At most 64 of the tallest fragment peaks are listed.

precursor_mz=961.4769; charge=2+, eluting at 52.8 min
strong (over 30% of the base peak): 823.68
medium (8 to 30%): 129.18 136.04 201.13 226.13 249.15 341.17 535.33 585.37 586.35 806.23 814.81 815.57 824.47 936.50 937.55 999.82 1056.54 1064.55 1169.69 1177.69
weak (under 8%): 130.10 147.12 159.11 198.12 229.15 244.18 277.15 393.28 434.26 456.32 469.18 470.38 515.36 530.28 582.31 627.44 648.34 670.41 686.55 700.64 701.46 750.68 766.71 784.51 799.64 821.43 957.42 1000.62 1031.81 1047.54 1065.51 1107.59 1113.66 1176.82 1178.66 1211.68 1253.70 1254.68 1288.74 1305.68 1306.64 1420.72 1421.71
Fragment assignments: y1 +K 147.12, y3 +FV 393.28, y4 +H 530.28, y6 +YQ 821.43, y7 +D 936.50, y8 +Q 1064.55, y9 +L 1177.69, y10 +Q 1305.68, y11 +D 1420.72, y13++ +PQ 823.68, b2 +YL 277.15, y1-H2O 129.18, y2-NH3 229.15, y8-NH3 1047.54, y10-NH3 1288.74, a2 249.15, y8 iso1 1065.51, y9 iso1 1178.66, y11 iso1 1421.71
Peptide: YLPQDQLQDYQHFVK
Confidence: 99%
Other candidates: none close
Chemical formula: C89H128N22O26
Monoisotopic mass: 1920.9370 Da
Explained intensity: 39%
Cleavages seen: 10 of 14
Protein match: Protein Shroom4 (Shroom4, Q1W617)
Residues: 1424-1438
Species: Mus musculus
Measured neutral mass: 1920.939 Da
Order taken from the database: Y1-L2, P3-Q4, Y10-Q11, F13-V14

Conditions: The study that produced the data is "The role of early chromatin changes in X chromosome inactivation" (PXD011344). The sample was prepared from Mus musculus. The study examines the order of chromatin and transcription changes during X chromosome loss of activity, induced by doxycycline-driven Xist expression in female mouse embryonic stem cells. To find HDAC3 interaction partners, anti-FLAG immunoprecipitations from endogenously 3xFLAG-tagged HDAC3 cells were compared with untagged parental cells by label-free mass spectrometry, in five replicates each. The sample: strain: TX1072 female embryonic stem cell line or derived clone; material: embryonic stem cell nuclear extract; extract: anti-FLAG immunoprecipitation, on-bead digest. The proteins were cleaved with trypsin. The measurements used Orbitrap Fusion as the mass spectrometer and HCD for fragmentation. Fragment tolerance: 0.5 m/z.